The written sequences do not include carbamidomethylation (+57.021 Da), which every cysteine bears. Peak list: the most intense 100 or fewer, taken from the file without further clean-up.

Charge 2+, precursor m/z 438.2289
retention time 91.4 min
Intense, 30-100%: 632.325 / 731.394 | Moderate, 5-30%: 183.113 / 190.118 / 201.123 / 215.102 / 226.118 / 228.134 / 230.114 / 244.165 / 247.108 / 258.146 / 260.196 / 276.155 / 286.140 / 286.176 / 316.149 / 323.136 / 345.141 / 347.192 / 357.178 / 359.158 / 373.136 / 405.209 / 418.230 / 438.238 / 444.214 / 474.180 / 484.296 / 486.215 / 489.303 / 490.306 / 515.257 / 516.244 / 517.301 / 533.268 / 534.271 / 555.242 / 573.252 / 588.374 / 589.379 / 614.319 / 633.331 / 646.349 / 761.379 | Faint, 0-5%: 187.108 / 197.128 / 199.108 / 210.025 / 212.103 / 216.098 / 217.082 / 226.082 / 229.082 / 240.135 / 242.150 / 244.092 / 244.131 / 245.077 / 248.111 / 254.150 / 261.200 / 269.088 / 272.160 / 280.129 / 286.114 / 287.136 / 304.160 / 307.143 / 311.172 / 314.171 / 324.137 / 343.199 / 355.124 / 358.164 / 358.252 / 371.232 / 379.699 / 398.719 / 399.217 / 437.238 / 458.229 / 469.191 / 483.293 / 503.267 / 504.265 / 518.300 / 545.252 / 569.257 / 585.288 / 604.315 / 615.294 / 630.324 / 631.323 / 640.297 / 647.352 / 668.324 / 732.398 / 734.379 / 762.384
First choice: (+43.01)-TVDVAAEK
Probability: 99%
Modified residues: carbamylation on the N-terminus; Calculated mass: 874.4396 Da; Explained intensity: 40%; Protein match: SAP domain-containing ribonucleoprotein (SARNP, P82979); Measured neutral mass: 874.443 Da
Peak assignments: b2-H2O at 226.12; int VAA at 242.15; b2 at 244.13; y2-H2O at 258.15; y2 at 276.16; int DVA at 286.14; int VDV at 314.17; y3 at 347.19; int DVAA at 357.18; b3 at 359.16; y4 at 418.23; b4 at 458.23; y5 at 517.30; y5 M+1 at 518.30; y6-H2O at 614.32; y6-NH3 at 615.29; y6 at 632.33; y6 M+1 at 633.33; y7 at 731.39; y7 M+1 at 732.40

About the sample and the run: This sample is of Homo sapiens origin. Sample conditions: run type: fraction series; material: cell lysate tryptic digest; method: 2D SCX-RP UHPLC-MS/MS, long gradients; fraction: SCX flow-through. Proteolysis was carried out with trypsin. Fragmentation type: HCD.